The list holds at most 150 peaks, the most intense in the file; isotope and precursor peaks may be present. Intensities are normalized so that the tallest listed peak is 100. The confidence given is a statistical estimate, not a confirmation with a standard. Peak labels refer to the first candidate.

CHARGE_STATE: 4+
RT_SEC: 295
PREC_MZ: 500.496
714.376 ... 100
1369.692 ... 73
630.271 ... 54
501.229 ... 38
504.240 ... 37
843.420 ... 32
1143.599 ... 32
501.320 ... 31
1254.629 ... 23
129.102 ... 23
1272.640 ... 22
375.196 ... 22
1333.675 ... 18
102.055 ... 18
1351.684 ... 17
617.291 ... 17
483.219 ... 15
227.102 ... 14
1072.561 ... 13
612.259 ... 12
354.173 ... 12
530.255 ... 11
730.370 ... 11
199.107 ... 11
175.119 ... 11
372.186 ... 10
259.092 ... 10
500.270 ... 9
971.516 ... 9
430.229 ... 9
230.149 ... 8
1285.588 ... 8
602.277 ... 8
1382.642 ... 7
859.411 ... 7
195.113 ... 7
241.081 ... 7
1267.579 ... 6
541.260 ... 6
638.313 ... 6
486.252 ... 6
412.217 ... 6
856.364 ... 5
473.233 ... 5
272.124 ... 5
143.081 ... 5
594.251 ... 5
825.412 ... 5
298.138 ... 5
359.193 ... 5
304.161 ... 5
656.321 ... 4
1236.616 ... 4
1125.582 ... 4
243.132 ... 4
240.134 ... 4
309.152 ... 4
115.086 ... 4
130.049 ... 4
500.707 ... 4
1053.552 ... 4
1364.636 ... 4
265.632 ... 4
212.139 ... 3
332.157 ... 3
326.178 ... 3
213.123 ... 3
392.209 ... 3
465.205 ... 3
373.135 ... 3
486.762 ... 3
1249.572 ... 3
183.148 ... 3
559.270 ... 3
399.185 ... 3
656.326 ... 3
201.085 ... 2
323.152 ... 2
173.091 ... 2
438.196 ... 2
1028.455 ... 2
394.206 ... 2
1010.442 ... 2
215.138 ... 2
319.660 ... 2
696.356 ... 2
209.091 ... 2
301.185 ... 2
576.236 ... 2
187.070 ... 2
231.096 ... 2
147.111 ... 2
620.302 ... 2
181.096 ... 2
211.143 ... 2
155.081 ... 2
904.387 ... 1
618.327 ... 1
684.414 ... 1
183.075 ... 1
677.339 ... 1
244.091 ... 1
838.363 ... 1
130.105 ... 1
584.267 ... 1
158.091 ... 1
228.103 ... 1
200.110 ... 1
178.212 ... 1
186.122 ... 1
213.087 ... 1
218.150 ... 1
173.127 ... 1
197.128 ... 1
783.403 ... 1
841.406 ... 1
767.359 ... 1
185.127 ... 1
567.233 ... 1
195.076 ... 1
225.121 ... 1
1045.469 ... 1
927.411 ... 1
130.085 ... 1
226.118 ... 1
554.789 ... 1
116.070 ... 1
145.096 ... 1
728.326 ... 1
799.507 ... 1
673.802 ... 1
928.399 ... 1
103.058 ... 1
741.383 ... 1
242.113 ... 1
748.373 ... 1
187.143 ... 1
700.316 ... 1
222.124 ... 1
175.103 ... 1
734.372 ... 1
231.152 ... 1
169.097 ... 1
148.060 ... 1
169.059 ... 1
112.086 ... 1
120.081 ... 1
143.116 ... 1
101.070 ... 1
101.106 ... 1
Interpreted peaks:
ion	m/z
y1	175.119
y2	304.161
y3	375.196
y4	504.240
y6	714.376
y7	843.420
y8	971.516
y9	1072.561
y10	1143.599
y11	1272.640
y12	1369.692
b2	186.122
b4	372.186
b6	630.271
b8	856.364
b9	927.411
b10	1028.455
b12	1285.588
b13	1382.642
y1-NH3	158.091
y7-H2O	825.412
y10-H2O	1125.582
y11-H2O	1254.629
y12-H2O	1351.684
b2-NH3	169.097
b3-NH3	226.118
b4-H2O	354.173
b5-H2O	483.219
b5-H2O++	242.113
b6-H2O	612.259
b8-H2O	838.363
b10-H2O	1010.442
b12-H2O	1267.579
b13-H2O	1364.636
a1	101.106
a6	602.277
int. AT-CO	145.096
int. AT-H2O	155.081
int. GE-H2O	169.059
int. AT	173.091
int. EA-H2O	183.075
int. PL-CO	183.148
int. GE	187.070
int. EP-CO	199.107
int. EA	201.085
int. EP-H2O	209.091
int. PL	211.143
int. TK-H2O	212.139
int. LE-CO	215.138
int. LE-H2O	225.121
int. EP	227.102
int. TK	230.149
int. EE-CO	231.096
int. EE-H2O	241.081
int. LE	243.132
int. GGE	244.091
int. EE	259.092
int. PEA	298.138
int. ATK	301.185
int. TKE	359.193
int. GGEE	373.135
int. PEAT	399.185
int. EATK	430.229
int. PEATKE	656.326
immonium E	102.055
immonium R-NH3	112.086
immonium E isotope	103.058
int. EP-CO isotope	200.110
int. EP isotope	228.103
int. TK isotope	231.152
Candidates:
1. KGGEEEPEATKEPLEAER, firm, 99%
Mods: none
Elemental formula: C83H135N23O34
Backbone bonds with an ion: 14 of 17
Observed mass: 1997.955 Da
Residues whose order the peaks leave open: K1-G2, G3-E4

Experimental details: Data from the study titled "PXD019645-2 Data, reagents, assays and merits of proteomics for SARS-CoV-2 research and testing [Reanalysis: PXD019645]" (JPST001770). Proteolytic enzyme: trypsin. The instrument in this experiment was Orbitrap Fusion Lumos.